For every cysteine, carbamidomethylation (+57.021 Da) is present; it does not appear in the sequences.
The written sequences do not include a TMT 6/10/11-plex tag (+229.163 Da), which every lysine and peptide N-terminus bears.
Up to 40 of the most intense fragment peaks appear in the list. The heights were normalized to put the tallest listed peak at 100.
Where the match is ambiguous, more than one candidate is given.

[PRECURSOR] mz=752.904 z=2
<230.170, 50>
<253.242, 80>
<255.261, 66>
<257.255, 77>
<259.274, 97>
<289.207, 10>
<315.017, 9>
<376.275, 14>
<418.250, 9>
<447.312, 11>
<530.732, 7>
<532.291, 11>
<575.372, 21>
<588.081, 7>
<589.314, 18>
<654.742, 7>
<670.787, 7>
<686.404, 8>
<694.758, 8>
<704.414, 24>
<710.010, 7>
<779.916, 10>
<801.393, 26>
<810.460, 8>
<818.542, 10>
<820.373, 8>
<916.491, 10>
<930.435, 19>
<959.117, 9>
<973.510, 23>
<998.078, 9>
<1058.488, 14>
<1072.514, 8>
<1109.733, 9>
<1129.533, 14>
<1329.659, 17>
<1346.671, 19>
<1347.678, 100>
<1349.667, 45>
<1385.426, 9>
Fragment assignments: {"230.170": "cleaved tag", "289.207": "a(1)", "376.275": "y(1)", "418.250": "b(2)", "447.312": "y(2)", "532.291": "b(3)", "575.372": "y(4)", "589.314": "b(4)", "686.404": "y(5)-H2O", "704.414": "y(5)", "801.393": "b(6)", "916.491": "y(7)", "930.435": "b(7)", "973.510": "y(8)", "1058.488": "b(9)", "1129.533": "b(10)"}
Sequence: STNGPDEGAAK 99%
Mods: only the fixed ones
Elemental formula: C57[13C]8H107N15[15N]2O23
Calculated monoisotopic mass: 1503.7935 Da
Matched intensity: 31%
Backbone bonds with an ion: 7 of 10
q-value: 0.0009
Protein match: Chromobox protein 1 (MGAL_10B053858, A0A8B6FS49)
Position in protein: 28-38
Protein's organism: Mytilus galloprovincialis
Neutral mass: 1503.793 Da
Residues whose order the peaks leave open: S1-T2, P5-D6, G8-A9

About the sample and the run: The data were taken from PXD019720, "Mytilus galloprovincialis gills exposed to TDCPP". organism=Mytilus galloprovincialis. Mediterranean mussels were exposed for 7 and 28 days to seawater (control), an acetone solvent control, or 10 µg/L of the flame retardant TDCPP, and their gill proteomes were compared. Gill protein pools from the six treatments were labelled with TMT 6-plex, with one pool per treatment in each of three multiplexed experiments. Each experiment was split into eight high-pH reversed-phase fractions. Protease used: trypsin. Mass spectrometer: LTQ Orbitrap Elite.